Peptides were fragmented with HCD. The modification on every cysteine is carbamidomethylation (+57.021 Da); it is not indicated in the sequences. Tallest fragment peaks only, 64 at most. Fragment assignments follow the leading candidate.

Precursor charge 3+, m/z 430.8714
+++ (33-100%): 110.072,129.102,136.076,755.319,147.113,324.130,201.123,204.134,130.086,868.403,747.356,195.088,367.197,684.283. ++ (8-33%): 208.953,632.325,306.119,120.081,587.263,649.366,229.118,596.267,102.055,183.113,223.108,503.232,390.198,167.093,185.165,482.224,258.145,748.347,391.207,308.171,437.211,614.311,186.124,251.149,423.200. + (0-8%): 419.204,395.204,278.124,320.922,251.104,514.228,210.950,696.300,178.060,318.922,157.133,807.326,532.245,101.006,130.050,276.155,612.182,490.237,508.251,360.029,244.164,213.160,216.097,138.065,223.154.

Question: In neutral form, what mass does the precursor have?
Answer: Neutral mass = 3 × (m/z − 1.00728) = 1289.592 Da.

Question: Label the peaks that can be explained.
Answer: imm(H) = 110.072, y1-H2O = 129.102, imm(Y) = 136.076, y7 = 755.319, y1 = 147.113, internal EGH = 324.130, a2 = 201.123, y2 = 204.134, y1-NH3 = 130.086, y8 = 868.403, internal GH = 195.088, y3 = 367.197, y6 = 684.283, internal EGH-H2O = 306.119, y11-H2O^2 = 587.263, b2 = 229.118, y11^2 = 596.267, imm(E) = 102.055, y9^2 = 503.232, internal GH-CO = 167.093, y4 = 482.224, a3 = 258.145, internal GHL = 308.171, internal EGHL = 437.211, y2-H2O = 186.124, internal HL = 251.149, b4 = 423.200, a4 = 395.204, internal HL-CO = 223.154

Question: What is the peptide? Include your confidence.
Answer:
1) VEGHLASDDYGK | high

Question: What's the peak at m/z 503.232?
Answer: mz=503.232; ion=y9^2; description=the last 9 residues (HLASDDYGK), charge 2+

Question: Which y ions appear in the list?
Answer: y1, y2, y3, y4, y6, y7, y8, y9 and y11.

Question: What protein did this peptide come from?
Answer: Spectrin alpha chain, non-erythrocytic 1 (SPTAN1, Q13813), residues 697 to 708.